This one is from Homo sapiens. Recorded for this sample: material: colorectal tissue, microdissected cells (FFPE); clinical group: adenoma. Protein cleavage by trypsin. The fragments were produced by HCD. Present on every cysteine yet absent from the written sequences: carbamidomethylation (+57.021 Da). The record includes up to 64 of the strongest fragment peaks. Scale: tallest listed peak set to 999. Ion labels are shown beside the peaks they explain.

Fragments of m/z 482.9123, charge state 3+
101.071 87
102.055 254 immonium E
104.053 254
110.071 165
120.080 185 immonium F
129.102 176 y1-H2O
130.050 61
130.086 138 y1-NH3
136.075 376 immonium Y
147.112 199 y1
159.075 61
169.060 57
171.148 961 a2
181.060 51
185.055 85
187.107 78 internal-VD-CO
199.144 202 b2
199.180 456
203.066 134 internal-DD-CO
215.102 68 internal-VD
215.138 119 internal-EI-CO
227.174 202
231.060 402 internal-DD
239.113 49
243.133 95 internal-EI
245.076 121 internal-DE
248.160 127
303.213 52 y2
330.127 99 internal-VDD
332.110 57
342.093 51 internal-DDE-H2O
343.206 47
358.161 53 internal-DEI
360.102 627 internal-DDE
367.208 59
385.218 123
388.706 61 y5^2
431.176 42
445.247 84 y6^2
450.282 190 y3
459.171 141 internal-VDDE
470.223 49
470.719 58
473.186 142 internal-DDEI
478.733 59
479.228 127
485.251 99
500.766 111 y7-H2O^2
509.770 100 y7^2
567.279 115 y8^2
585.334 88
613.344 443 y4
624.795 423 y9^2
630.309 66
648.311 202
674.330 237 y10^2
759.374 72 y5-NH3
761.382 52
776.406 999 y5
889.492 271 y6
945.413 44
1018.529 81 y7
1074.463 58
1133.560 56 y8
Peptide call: VVDDEIYYFRK
Estimated confidence: secure
Next best: none in contention
Modified residues: none
Molecular formula: C68H99N15O20
Matched intensity: 73%
Bond coverage: 10 of 10
From protein: Protein polybromo-1 (PBRM1, Q86U86)
Organism: Homo sapiens
Neutral mass: 1445.715 Da
Residues whose order the peaks leave open: none